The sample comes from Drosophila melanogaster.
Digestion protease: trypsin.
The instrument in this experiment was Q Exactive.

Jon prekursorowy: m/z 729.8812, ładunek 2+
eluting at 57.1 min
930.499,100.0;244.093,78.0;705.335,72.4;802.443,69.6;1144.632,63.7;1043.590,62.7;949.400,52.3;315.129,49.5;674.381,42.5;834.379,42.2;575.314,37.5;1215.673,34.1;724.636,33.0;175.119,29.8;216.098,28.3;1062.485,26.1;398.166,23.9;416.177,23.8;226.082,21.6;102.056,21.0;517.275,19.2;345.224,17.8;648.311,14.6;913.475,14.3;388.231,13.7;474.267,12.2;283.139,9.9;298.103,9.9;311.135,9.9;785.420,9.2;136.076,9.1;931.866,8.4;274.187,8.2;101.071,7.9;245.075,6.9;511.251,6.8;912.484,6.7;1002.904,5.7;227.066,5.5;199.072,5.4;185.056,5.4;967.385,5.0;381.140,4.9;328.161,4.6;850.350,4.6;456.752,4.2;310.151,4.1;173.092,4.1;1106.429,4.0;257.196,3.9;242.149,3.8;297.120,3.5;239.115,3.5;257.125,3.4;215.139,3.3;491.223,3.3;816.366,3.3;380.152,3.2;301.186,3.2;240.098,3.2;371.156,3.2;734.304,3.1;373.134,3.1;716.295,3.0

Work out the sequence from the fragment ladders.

Precursor m/z 729.8812, charge 2+, neutral mass 1457.748 Da.

y series, read from the C-terminus, starting from water plus a proton (19.018):
y1 175.119: +156.101 = R
y2 274.187: +99.068 = V
y3 345.224: +71.037 = A
y4 474.267: +129.043 = E
y5 575.314: +101.047 = T
y6 674.381: +99.067 = V
y7 802.443: +128.062 = Q
y8 930.499: +128.056 = Q
y9 1043.590: +113.091 = L/I
y10 1144.632: +101.042 = T
y11 1215.673: +71.041 = A
Beyond the last y ion, up to the whole peptide (MH+): 243.08 = possibly D + Q, or E + N, or G + W (order not shown)

Reading the b ions from the N-terminus, with a proton (1.007) as the start:
b2 244.093: +243.086 = possibly D + Q, or E + N, or G + W (order not shown)
b3 315.129: +71.036 = A
b4 416.177: +101.048 = T

These singly charged ions give only part of the sequence: {243.086}ATLQQVTEAVR. Any L could be I.

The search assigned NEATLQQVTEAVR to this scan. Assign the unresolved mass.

NE accounts for the 243.086 gap (calc. 243.086).
Whole peptide: calculated 1457.747 Da, measured 1457.748.

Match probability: 99%
Ion assignments: y8 = 930.50, b2 = 244.09, y7 = 802.44, y10 = 1144.63, y9 = 1043.59, b3 = 315.13, y6 = 674.38, y5 = 575.31, y11 = 1215.67, y1 = 175.12, a2 = 216.10, b4-H2O = 398.17, b4 = 416.18, b2-H2O = 226.08, E immonium = 102.06, y3 = 345.22, y8-NH3 = 913.48, y4 = 474.27, b3-NH3 = 298.10, y7-NH3 = 785.42, y2 = 274.19, Q immonium = 101.07, b5-H2O = 511.25, y8-H2O = 912.48, b2-NH3 = 227.07, y8-H2O++ = 456.75, internal-AT = 173.09, internal-LQ = 242.15, b3-H2O = 297.12, internal-QQ = 257.13, internal-TL = 215.14